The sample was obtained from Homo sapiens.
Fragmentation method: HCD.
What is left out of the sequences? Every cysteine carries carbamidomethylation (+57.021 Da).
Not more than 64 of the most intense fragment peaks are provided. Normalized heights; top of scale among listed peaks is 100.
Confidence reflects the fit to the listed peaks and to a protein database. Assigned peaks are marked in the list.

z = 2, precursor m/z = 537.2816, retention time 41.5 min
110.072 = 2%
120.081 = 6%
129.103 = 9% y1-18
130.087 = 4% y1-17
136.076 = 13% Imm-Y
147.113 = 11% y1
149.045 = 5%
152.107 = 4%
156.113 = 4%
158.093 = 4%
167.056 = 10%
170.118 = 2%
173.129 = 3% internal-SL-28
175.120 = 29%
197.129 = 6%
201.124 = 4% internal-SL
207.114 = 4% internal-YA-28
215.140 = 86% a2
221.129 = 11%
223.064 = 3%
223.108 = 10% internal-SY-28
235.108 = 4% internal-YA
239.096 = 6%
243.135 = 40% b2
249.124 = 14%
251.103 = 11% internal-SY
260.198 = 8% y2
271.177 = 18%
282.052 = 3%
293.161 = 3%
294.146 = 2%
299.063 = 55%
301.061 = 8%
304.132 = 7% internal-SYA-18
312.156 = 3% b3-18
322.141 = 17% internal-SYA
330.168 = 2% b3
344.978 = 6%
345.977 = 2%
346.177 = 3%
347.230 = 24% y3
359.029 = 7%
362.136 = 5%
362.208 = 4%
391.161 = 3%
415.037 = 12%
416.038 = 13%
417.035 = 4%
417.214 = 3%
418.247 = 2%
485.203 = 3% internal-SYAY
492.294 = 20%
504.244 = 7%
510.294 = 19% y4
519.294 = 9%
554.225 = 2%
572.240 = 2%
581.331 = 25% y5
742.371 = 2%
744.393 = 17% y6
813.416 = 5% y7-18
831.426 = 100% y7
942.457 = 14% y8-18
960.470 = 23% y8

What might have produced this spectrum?
LESYAYSLK
Estimated confidence: very strong, 99%

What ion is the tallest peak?
The m/z 831.426 peak is y7, meaning the last 7 residues (SYAYSLK), charge 1+.

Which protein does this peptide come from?
Endoplasmic reticulum chaperone BiP (HSPA5, P11021), residues 565 to 573.

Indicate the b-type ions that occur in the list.
b2 and b3.

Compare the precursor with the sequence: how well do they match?
Theoretical m/z 537.2793; mass error +4.3 ppm.